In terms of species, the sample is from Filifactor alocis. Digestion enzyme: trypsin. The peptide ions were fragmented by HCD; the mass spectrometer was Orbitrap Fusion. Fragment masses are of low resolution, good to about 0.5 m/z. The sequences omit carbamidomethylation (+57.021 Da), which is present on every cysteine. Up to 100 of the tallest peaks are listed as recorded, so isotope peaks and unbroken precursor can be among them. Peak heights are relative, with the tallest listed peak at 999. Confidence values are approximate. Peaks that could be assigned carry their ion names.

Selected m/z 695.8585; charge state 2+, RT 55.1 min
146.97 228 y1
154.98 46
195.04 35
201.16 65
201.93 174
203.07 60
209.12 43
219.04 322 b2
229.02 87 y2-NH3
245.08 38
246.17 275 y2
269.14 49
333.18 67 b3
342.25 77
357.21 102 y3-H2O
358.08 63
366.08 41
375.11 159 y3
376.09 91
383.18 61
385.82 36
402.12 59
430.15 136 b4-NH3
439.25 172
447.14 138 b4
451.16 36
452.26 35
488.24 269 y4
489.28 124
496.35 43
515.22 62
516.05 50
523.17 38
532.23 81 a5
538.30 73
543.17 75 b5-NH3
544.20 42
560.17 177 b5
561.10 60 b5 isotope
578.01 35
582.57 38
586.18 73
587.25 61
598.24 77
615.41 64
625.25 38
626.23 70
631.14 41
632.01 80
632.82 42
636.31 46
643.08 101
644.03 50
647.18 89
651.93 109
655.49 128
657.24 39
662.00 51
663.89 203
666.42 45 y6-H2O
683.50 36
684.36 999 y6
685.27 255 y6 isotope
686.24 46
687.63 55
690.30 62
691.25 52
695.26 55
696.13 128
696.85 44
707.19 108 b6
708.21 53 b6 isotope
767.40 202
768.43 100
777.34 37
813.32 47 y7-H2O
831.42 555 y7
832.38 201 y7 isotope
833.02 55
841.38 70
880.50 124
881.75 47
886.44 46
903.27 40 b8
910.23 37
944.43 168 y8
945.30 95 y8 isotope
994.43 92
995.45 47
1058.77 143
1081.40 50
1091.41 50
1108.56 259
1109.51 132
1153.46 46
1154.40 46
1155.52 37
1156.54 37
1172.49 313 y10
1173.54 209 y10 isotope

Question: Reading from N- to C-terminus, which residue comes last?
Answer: The residue is lysine (K).

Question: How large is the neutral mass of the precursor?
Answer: First m/z − 1.00728, then × 2: 1389.702 Da.

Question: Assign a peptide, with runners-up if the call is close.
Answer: {"AM[+15.9949]NNIM[+15.9949]PVLEVK": "high"}

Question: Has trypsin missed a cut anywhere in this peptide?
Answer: No site was missed.

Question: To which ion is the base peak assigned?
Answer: The annotation at m/z 684.36 is y6, which stands for the last 6 residues (PVLEVK), charge 1+.

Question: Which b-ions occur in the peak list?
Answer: b2, b3, b4, b5, b6 and b8.

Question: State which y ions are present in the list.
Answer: y1, y2, y3, y4, y6, y7, y8 and y10.